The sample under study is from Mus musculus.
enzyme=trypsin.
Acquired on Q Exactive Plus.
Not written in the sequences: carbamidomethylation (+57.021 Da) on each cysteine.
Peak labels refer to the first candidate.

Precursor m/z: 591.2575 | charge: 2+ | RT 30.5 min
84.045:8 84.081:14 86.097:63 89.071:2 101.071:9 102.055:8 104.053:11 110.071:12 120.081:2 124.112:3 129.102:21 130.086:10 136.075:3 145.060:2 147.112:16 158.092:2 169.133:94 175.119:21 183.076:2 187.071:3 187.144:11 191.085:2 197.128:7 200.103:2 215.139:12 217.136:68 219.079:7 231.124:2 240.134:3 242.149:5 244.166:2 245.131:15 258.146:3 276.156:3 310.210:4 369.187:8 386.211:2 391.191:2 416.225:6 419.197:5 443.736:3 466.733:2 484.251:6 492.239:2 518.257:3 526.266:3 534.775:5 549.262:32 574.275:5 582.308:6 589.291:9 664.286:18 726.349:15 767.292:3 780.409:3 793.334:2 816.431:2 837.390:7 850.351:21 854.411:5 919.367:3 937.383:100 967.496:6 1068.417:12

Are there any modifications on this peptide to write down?
No, none to report.

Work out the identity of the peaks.
mz,ion
175.119,y1 +R
391.191,y3 +SE
492.239,y4 +T
549.262,y5 +G
664.286,y6 +D
793.334,y7 +E
850.351,y8 +G
937.383,y9 +S
1068.417,y10 +M
245.131,b2 +LM
158.092,y1-NH3
919.367,y9-H2O
217.136,a2
145.060,internal SG
187.071,internal GE
191.085,internal MS-CO
219.079,internal MS
84.045,immonium E-H2O
86.097,immonium L/I
102.055,immonium E
104.053,immonium M

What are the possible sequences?
LMSGEDGTSER
Certainty: 0.99
Next best: none found